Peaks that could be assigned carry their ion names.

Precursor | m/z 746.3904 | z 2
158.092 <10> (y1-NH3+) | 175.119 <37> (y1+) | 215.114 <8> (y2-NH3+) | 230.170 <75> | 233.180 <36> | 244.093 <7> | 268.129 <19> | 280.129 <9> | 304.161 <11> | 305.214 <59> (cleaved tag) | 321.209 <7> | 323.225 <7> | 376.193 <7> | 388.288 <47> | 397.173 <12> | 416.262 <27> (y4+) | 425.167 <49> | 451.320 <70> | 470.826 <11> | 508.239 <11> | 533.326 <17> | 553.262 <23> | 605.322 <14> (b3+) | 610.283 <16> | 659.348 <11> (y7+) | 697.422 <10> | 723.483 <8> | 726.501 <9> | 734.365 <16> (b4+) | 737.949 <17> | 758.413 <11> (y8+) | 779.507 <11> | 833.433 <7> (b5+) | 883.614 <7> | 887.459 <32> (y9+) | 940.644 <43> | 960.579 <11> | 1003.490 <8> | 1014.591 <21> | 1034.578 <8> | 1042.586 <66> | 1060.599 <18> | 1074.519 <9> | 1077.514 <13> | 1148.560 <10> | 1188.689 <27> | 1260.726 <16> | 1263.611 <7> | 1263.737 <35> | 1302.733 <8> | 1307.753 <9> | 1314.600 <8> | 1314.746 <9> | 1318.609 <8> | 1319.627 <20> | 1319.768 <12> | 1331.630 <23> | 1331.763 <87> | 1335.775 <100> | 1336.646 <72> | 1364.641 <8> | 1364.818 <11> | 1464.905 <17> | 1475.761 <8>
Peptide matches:
  (tmtpro)-NADEVGGEALGR - highly likely
Modified residues: a TMTpro tag on the N-terminus
Chemical formula: C55[13C]7H103N17[15N]2O23
Precursor mass error: +0.9 ppm
Matched intensity: 16%
Cleavages seen: 5 of 11
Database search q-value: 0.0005

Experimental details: The analysed material came from Mus musculus. Sample details: strain: C57BL/6J; genotype: wild type; mixed in run: ages 6, 15, 24 and 30 months. enzyme=trypsin. Mass spectrometer used: Orbitrap Fusion Lumos.